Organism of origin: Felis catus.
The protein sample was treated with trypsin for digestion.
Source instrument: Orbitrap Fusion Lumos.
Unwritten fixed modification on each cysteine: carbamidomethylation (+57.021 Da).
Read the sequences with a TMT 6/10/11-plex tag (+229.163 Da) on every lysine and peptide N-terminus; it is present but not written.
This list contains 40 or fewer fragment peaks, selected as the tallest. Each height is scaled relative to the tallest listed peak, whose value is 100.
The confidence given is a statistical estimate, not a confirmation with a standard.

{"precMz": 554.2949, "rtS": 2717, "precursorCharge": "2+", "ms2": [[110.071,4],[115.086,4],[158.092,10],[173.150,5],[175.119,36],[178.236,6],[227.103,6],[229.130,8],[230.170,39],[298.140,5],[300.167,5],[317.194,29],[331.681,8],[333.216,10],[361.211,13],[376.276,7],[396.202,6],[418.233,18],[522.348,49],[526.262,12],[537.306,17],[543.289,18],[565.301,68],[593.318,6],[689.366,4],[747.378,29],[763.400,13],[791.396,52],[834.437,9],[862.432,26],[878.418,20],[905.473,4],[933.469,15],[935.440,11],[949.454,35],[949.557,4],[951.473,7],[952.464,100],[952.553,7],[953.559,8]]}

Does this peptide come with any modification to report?
No.

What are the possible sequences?
MGFPEAAR
Probability correct: 99%
Other contenders: nothing close

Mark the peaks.
mz,ion
565.301,b3
791.396,b5
230.170,intact tag
175.119,y1
317.194,y3
747.378,y7
862.432,b6
418.233,b2
543.289,y5
537.306,a3
933.469,b7
763.400,a5
361.211,b1
526.262,y5-NH3
333.216,a1
158.092,y1-NH3
834.437,a6
229.130,y2-NH3
227.103,int. PE
298.140,int. PEA
300.167,y3-NH3
905.473,a7

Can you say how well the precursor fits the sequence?
Compared with the calculated m/z (554.2946), the error amounts to +0.6 ppm.